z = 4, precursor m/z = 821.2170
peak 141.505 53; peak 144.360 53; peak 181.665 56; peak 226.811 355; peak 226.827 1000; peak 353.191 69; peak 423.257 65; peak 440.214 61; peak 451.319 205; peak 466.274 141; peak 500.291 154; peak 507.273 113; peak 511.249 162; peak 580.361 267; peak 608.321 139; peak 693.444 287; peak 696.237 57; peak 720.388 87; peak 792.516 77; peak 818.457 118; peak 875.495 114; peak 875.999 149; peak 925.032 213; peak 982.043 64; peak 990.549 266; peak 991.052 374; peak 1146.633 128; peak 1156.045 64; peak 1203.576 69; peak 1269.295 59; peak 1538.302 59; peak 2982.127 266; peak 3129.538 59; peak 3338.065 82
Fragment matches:
| m/z | ion |
|---|---|
| 451.32 | y1 |
| 580.36 | y2 |
| 693.44 | y3 |
| 792.52 | y4 |
| 507.27 | b2 |
| 608.32 | b3 |
| 818.46 | b5 |
| 875.50 | b11^2 |
| 925.03 | b12^2 |
| 990.55 | b13^2 |
| 982.04 | b13-NH3^2 |
| 440.21 | int(PEVN) |
| 511.25 | int(PEVNA) |
| 720.39 | int(DGK[TMTpro]D) |
| 876.00 | b11^2+i |
| 991.05 | b13^2+i |
ID: [TMTpro]-SN[Deamidated]TPILVDGK[TMTpro]DVMPEVNAVLEK[TMTpro]
Chance of being right: 0.65
Also possible: [TMTpro]-SN[Deamidated]TPIIVDGK[TMTpro]DVMPEVNAVLEK[TMTpro] 0.25
The I/L forms fit the peaks equally well.

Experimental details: Protease for the digest: trypsin. Spectra were acquired on Orbitrap Fusion Lumos.